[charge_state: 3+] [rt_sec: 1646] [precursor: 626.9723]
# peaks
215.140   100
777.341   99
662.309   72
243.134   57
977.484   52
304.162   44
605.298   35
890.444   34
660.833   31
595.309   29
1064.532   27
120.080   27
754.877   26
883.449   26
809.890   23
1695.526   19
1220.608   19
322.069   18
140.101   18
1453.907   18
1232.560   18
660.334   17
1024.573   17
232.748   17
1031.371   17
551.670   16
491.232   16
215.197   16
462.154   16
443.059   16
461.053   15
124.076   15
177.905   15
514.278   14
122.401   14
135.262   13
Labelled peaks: 304.16 y2 +ER | 605.30 y5 +SVD | 662.31 y6 +G | 777.34 y7 +D | 890.44 y8 +L | 977.48 y9 +S | 660.83 y11^2+ +TK(gg) | 754.88 y13^2+ +TS | 883.45 y15^2+ +EQ | 243.13 b2 +IE | 660.33 b6 | 809.89 y14-H2O^2+ | 215.14 a2
Ranked matches:
1. IEQTSTK(gg)SLDGSVDER: secure, 99%
Modified residues: a diglycine remnant of ubiquitin on K7
Molecular formula: C75H127N23O33
Error: -0.8 ppm
Cleavages seen: 11 of 15
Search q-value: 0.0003
Organism: Homo sapiens
Measured neutral mass: 1877.895 Da
Order not fixed by the main ion series: T4-S5, S12-D14, E15-R16

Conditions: In terms of species, the sample is from Homo sapiens. The sample: material: kidney cells; treatment: proteasome inhibitor MG132; dose: 1 mM; time: 16 hours; medium: SILAC DMEM with 10% dialyzed fetal bovine serum; extract: K-ε-GG ubiquitin remnant peptide enrichment; method: SILAC (heavy Arg10/Lys6 vs light), Orbitrap Elite; silac mix: ASB11 overexpression (heavy) vs empty vector (light). The peptides come from proteins digested with trypsin. Fragmentation by HCD.